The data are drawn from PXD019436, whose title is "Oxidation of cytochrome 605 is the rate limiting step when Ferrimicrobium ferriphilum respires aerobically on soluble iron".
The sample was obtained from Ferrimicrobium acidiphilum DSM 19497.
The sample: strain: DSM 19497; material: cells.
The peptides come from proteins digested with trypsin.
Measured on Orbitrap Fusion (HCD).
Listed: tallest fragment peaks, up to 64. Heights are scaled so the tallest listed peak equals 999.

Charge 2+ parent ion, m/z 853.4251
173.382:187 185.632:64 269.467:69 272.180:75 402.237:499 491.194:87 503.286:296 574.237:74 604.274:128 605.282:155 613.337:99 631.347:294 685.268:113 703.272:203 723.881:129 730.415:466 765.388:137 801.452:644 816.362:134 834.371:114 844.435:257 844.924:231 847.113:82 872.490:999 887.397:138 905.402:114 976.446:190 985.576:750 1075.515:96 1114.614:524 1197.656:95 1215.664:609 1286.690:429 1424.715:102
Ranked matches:
  SATC(+57.02)ATELAAVQTPTGK	0.99
Mods: carbamidomethylation on C4
Molecular formula: C70H120N20O27S
Calculated mass: 1704.8352 Da
Share of listed intensity explained: 84%
Source protein: Uncharacterized protein (FEAC_24340, A0A0D8FRA0)
Neutral mass: 1704.836 Da
Interpreted peaks:
173.382 187 n/a
185.632 64 n/a
269.467 69 n/a
272.180 75 n/a
402.237 499 y4
491.194 87 b5
503.286 296 y5
574.237 74 b6-H2O
604.274 128 n/a
605.282 155 n/a
613.337 99 y6-H2O
631.347 294 y6
685.268 113 n/a
703.272 203 b7-H2O
723.881 129 n/a
730.415 466 y7
765.388 137 y15-H2O^2+
801.452 644 y8
816.362 134 b8-H2O
834.371 114 b8
844.435 257 n/a
844.924 231 precursor-NH3^2+
847.113 82 n/a
872.490 999 y9
887.397 138 b9-H2O
905.402 114 b9
976.446 190 b10
985.576 750 y10
1075.515 96 b11
1114.614 524 y11
1197.656 95 y12-H2O
1215.664 609 y12
1286.690 429 y13
1424.715 102 n/a